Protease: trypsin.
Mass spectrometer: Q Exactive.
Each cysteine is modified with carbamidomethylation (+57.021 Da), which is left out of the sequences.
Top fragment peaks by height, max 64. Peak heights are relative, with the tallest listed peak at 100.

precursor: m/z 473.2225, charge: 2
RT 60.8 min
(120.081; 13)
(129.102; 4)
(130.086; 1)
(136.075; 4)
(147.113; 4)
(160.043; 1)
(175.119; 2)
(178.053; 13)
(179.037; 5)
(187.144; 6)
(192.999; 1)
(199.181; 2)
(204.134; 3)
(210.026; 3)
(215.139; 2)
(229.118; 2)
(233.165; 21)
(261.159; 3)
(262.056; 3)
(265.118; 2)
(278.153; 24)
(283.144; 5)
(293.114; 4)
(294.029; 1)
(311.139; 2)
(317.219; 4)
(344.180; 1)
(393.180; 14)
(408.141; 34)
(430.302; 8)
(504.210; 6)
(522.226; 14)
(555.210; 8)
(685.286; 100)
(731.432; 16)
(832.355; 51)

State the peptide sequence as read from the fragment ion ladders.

Precursor (2+) at m/z 473.2225: neutral mass 944.430 Da.

The y series is read from the C-terminus and starts from water plus a proton (19.018):
y1 147.113: +128.095 = K
y2 278.153: +131.040 = M
y3 393.180: +115.027 = D
y4 522.226: +129.046 = E
y5 685.286: +163.060 = Y
y6 832.355: +147.069 = F
Step from the last y ion to MH+: 113.08 = L/I

Sequence matched: LFYEDMK (theoretical mass 944.431 Da). The mass differences alone cannot distinguish L from I.

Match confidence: firm
Identified fragments:
ion	m/z
y5+	685.286
y6+	832.355
YED internal	408.141
y2+	278.153
a2+	233.165
y3+	393.180
y4+	522.226
imm(F)	120.081
FYED internal	555.210
y4-H2O+	504.210
FY-CO internal	283.144
y1+	147.113
imm(Y)	136.075
YE internal	293.114
y1-H2O+	129.102
b2+	261.159
YE-CO internal	265.118
FY internal	311.139
y1-NH3+	130.086